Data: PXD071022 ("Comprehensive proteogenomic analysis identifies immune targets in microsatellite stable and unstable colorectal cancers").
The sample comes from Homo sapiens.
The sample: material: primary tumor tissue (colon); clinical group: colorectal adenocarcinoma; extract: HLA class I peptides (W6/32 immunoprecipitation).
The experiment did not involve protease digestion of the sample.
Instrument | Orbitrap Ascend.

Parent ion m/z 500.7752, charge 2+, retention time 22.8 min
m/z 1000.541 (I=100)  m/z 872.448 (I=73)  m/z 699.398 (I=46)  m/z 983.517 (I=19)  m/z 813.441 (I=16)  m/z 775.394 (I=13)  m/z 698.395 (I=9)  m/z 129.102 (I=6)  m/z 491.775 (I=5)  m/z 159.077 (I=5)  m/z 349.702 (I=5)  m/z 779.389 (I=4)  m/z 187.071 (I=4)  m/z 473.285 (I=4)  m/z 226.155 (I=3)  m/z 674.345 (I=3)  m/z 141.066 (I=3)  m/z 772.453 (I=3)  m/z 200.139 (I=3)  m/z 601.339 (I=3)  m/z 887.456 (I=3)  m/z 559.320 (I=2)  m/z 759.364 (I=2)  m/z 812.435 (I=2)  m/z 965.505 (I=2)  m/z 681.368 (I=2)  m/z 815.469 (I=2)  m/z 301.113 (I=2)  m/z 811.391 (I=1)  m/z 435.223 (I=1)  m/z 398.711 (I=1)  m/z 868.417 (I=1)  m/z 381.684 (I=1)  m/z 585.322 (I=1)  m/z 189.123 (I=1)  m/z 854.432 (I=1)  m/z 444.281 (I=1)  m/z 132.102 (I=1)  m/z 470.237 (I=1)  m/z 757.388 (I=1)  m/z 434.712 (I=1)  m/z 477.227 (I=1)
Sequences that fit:
#1 KPTDRPSSL (confident)
Mods: none | Elemental formula: C42H73N13O15 | Mass error: +0.9 ppm | Bonds covered: 5 of 8 | Measured neutral mass: 999.536 Da | Residues whose order the peaks leave open: R5-S8
What each peak is:
132.102  y1
226.155  b2
435.223  b8²⁺
470.237  internal PTDR
491.775  precursor-H2O²⁺
559.320  y5
674.345  y6
757.388  y7-H2O
775.394  y7
854.432  y8-H2O
872.448  y8
1000.541  precursor
Looks chimeric with: GENPQRQGL [z=2] - b2 187.071, y2 189.123, b3 301.113, y4 473.285, y5 601.339, y6 698.395, y7 812.435